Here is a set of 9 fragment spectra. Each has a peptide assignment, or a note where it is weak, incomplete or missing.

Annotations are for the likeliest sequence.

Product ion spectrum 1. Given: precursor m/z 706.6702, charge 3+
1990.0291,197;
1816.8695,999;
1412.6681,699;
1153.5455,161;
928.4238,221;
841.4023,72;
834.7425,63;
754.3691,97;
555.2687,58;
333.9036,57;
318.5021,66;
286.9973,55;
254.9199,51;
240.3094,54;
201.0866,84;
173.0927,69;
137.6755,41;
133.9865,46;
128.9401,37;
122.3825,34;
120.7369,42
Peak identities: 555.2687 is y4, 754.3691 is y7 +GAA, 841.4023 is y8 +S, 928.4238 is y9 +S, 1153.5455 is y11 +PQ, 1816.8695 is y17, 201.0866 is b2 +AE, 173.0927 is a2
Sequences that fit:
1. AETPPLNNQPQSSGAAHNER | 0.90
Modified residues: none; Calculated monoisotopic mass: 2116.9886 Da; Protein's organism: Trichoplusia ni

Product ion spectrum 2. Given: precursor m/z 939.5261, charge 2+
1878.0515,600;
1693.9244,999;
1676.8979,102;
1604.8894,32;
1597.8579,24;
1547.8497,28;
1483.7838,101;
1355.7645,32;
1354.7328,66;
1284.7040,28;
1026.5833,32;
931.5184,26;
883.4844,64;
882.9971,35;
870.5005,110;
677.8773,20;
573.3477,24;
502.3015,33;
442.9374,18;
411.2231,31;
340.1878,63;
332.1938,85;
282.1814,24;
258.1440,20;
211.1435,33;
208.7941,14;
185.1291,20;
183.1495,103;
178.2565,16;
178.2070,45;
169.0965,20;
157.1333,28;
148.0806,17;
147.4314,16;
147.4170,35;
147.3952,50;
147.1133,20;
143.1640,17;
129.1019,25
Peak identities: 147.1133 is y1 +K, 332.1938 is y3 +GQ, 502.3015 is y5 +GL, 870.5005 is y9, 1354.7328 is y13, 677.8773 is y13²⁺, 1483.7838 is y14 +E, 1693.9244 is y16 +PI, 882.9971 is y17²⁺ +A, 185.1291 is b2 +IA, 282.1814 is b3 +P, 129.1019 is y1-H2O, 258.1440 is y2-NH3, 1676.8979 is y16-NH3, 157.1333 is a2, 1878.0515 is p, 169.0965 is internal-AP, 183.1495 is internal-PI-CO, 211.1435 is internal-PI, 340.1878 is internal-PIE, 411.2231 is internal-APIE
Sequences that fit:
1. IAPIEAEQRPSLAGLGQK | 0.99
Modified residues: none; Calculated monoisotopic mass: 1877.0371 Da

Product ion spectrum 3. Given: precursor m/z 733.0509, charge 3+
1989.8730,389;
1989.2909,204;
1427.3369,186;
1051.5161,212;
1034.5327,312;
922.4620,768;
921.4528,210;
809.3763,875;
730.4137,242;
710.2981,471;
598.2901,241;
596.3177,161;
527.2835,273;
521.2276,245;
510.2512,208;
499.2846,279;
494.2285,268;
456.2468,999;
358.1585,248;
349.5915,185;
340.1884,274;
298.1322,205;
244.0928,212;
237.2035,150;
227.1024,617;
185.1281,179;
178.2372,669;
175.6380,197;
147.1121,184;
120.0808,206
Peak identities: 147.1121 is y1 +K, 494.2285 is y4 +DTM, 710.2981 is y6 +SE, 809.3763 is y7 +V, 922.4620 is y8 +I, 185.1281 is b2 +LA, 527.2835 is b5 +ENV, 921.4528 is b9, 1034.5327 is b10 +I, 510.2512 is b5-NH3, 499.2846 is a5, 340.1884 is internal-PEI
Sequences that fit:
1. LAENVPAPEIIQIVSEDTMK | 0.90
Modified residues: none; Calculated monoisotopic mass: 2196.1348 Da; Protein's organism: Trichoplusia ni

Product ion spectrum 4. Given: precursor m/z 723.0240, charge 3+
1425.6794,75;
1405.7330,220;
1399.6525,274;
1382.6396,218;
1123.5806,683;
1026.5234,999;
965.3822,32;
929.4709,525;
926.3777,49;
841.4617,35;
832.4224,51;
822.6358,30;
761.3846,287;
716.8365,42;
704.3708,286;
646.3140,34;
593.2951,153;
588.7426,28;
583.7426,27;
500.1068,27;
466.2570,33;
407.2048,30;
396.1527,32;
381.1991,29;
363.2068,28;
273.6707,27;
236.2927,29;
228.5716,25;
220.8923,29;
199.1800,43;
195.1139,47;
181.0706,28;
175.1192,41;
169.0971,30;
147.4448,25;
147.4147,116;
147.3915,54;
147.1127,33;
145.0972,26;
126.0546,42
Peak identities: 147.1127 is y1 +K, 593.2951 is y5, 761.3846 is y7 +PA, 381.1991 is y7²⁺, 832.4224 is y8 +A, 929.4709 is y9 +P, 1026.5234 is y10 +P, 1123.5806 is y11 +P, 363.2068 is y3-H2O, 646.3140 is y6-H2O, 199.1800 is a2, 169.0971 is internal-PA, 195.1139 is internal-PP
Sequences that fit:
1. ILEEGAGSSAEPPPAPAPDSFK | 0.90
Modified residues: none; Calculated monoisotopic mass: 2166.0481 Da; Protein's organism: Trichoplusia ni

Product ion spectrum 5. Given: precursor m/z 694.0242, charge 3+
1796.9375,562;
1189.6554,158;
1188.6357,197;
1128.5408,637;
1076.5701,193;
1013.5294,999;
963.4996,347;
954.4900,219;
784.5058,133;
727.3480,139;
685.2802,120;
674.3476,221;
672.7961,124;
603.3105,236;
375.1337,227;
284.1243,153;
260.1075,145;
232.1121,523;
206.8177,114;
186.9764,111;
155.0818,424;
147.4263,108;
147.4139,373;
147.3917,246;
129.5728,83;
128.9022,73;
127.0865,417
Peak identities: 1188.6357 is y12, 1796.9375 is y18, 963.4996 is y19²⁺ +E, 155.0818 is b2 +GP, 284.1243 is b3 +E, 954.4900 is y19-H2O²⁺, 127.0865 is a2
Sequences that fit:
1. GPEGETALHLAAAGGHHEVVK | 0.60
2. other | 0.40

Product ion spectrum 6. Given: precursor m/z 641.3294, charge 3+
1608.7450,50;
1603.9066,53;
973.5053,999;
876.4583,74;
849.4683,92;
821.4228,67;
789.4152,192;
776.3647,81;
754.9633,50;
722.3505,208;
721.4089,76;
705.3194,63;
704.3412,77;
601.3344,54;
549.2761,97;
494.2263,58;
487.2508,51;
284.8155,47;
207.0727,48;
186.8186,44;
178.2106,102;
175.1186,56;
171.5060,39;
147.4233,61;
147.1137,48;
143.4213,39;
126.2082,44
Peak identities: 175.1186 is y1 +R, 601.3344 is y5, 789.4152 is y7 +TS, 876.4583 is y8 +S, 973.5053 is y9 +P, 487.2508 is y9²⁺, 722.3505 is b8, 821.4228 is b9 +V, 494.2263 is b5-NH3, 704.3412 is b8-H2O, 705.3194 is b8-NH3
Sequences that fit:
1. QPSPTPGGVQPSTSAQNLR | 0.90
Modified residues: none; Calculated monoisotopic mass: 1920.9654 Da; Protein's organism: Trichoplusia ni

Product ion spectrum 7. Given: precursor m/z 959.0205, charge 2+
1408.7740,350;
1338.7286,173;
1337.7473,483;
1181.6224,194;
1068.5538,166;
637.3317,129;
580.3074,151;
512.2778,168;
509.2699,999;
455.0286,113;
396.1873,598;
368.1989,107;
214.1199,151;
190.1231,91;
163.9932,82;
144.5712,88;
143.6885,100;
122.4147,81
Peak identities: 512.2778 is y4, 1068.5538 is y9, 1181.6224 is y10 +L, 1337.7473 is y12 +GV, 1408.7740 is y13 +A, 396.1873 is b4, 509.2699 is b5 +L, 580.3074 is b6 +A, 637.3317 is b7 +G, 214.1199 is internal-VN
Sequences that fit:
1. (pyro)-QAVNLAGVLENVTLTTYK | 0.90
Modified residues: cyclisation to pyroglutamate on the N-terminus; Calculated monoisotopic mass: 1916.0255 Da; Protein's organism: Trichoplusia ni

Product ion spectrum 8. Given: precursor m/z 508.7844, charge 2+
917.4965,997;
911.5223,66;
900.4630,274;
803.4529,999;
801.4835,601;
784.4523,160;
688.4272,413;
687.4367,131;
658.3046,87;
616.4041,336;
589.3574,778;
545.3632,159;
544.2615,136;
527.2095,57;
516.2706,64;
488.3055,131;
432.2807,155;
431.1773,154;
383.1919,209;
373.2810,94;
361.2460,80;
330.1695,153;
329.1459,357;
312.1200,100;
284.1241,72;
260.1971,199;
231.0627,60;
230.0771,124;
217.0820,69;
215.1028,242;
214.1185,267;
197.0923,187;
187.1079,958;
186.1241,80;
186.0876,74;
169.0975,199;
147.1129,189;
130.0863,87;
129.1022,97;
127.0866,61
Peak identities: 147.1129 is y1 +K, 260.1971 is y2 +I, 373.2810 is y3 +I, 488.3055 is y4 +D, 589.3574 is y5 +T, 688.4272 is y6 +V, 803.4529 is y7 +D, 917.4965 is y8 +N, 214.1185 is b2 +VN, 329.1459 is b3 +D, 129.1022 is y1-H2O, 130.0863 is y1-NH3, 900.4630 is y8-NH3, 197.0923 is b2-NH3, 312.1200 is b3-NH3, 186.1241 is a2, 187.1079 is internal-DV-CO, 215.1028 is internal-DV, 217.0820 is internal-TD, 230.0771 is internal-ND, 431.1773 is internal-DVTD
Sequences that fit:
1. VNDVTDIIK | 0.99
Modified residues: none; Calculated monoisotopic mass: 1015.5550 Da; Protein's organism: Trichoplusia ni

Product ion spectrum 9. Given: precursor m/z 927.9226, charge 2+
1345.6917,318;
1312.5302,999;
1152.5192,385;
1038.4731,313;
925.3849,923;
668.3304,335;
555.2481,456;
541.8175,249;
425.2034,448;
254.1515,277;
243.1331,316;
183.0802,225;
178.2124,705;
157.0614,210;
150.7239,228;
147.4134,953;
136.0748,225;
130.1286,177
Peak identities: 925.3849 is y8, 1038.4731 is y9 +I, 1152.5192 is y10 +N, 1312.5302 is y11 +C(cam), 254.1515 is b3-H2O
Sequences that fit:
1. LSASALC(cam)NIVDMC(cam)SDAK | 0.90
Modified residues: carbamidomethylation on C7 and carbamidomethylation on C13; Calculated monoisotopic mass: 1853.8322 Da; Protein's organism: Trichoplusia ni

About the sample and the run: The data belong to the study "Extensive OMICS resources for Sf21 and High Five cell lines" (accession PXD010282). The study covers Spodoptera frugiperda and Trichoplusia ni. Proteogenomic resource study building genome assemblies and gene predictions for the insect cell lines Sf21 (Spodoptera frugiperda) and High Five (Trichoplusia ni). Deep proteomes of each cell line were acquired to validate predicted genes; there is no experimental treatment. Protein cleavage by trypsin. Peaks come from MaxQuant's processed lists, in which most multiply charged fragments are given as 1+.